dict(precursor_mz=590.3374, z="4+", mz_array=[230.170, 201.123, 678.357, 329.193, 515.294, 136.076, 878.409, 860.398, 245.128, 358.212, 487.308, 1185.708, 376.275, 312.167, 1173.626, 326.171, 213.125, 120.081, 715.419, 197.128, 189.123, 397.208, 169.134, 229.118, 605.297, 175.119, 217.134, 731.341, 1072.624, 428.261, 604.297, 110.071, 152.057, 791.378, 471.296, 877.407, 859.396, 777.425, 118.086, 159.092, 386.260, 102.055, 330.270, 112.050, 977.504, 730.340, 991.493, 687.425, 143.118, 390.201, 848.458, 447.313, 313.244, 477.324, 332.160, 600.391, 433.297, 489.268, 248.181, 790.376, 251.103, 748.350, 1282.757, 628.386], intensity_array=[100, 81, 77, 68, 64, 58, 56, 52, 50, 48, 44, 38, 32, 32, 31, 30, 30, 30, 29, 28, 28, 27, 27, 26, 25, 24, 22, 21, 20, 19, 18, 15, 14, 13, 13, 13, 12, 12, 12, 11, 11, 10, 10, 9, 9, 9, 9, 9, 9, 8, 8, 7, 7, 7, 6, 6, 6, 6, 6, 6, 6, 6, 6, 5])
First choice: DLEK[TMT6plex]PFLLPVEAVYSVPGR - almost certain, 99%
Elemental formula: C108[13C]4H177N24[15N]O30
Mass error: +0.3 ppm
Matched intensity: 69%
Cleavages seen: 13 of 18
Source protein: Elongation factor Tu, mitochondrial (TUFM, P49411)
Observed mass: 2357.320 Da
Order taken from the database: D1-L2, E3-K4, P5-L7, P17-G18
Peak identities:
tag ion 230.170
a2 201.123
y6 678.357
y3 329.193
y5 515.294
immonium Y 136.076
PF internal 245.128
b4++ 358.212
EK[TMT6plex] internal 487.308
b8 1185.708
y3-NH3 312.167
y11 1173.626
PVE internal 326.171
immonium F 120.081
b4 715.419
PV internal 197.128
PVEA internal 397.208
PV-CO internal 169.134
b2 229.118
y1 175.119
PF-CO internal 217.134
b7 1072.624
y4 428.261
PFLL internal 471.296
y7 777.425
immonium E 102.055
y9 977.504
a4 687.425
y8 848.458
LEK[TMT6plex] internal 600.391
YS internal 251.103
b9 1282.757

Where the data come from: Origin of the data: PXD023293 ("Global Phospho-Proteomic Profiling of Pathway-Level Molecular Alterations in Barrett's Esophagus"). The biological source of the sample is Homo sapiens. The sample: material: esophageal biopsy; multiplexed: Barrett's esophagus, paired adjacent normal and non-Barrett's control biopsies. Proteins were subjected to digestion with trypsin. Acquisition was done on Q Exactive HF-X. Processing: isotope clusters collapsed and converted to charge 1; other peaks left as measured.